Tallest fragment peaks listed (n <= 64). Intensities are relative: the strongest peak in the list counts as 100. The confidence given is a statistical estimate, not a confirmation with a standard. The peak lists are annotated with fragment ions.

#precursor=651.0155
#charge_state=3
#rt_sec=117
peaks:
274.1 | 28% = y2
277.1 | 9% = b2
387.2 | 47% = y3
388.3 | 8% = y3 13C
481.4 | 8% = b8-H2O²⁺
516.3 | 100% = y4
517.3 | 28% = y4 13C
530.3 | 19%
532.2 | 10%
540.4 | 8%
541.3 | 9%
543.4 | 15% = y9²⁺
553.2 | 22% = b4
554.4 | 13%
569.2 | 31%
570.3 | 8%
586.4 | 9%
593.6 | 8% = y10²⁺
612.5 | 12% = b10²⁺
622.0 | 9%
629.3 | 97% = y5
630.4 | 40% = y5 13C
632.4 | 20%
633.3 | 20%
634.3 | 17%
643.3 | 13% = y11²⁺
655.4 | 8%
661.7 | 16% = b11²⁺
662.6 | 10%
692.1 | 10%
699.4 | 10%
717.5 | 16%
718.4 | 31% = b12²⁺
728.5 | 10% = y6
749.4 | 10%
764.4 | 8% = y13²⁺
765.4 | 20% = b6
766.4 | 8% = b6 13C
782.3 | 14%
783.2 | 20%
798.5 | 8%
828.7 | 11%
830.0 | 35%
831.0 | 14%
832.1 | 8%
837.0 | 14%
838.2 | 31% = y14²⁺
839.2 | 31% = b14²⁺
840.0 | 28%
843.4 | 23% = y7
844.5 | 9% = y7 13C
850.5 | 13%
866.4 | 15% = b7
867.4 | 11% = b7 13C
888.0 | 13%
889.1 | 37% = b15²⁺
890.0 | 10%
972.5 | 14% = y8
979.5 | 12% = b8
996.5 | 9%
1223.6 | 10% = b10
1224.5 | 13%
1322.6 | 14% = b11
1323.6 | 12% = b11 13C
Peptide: LYFEP(+15.99)VTLEDVLEIVR
Probability correct: 65%
Not ruled out: none

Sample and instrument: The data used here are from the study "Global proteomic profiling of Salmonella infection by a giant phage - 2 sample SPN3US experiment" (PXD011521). The study profiles the proteome of Salmonella enterica serovar Typhimurium cells infected with the giant phage SPN3US. It compares them with an uninfected culture at 20 minutes post infection. Each sample's gel lane was cut into six slices that were analysed separately. The proteins underwent trypsin digestion. Instrument of acquisition: LTQ Orbitrap Velos. Expect fragment mass errors of up to 0.5 m/z.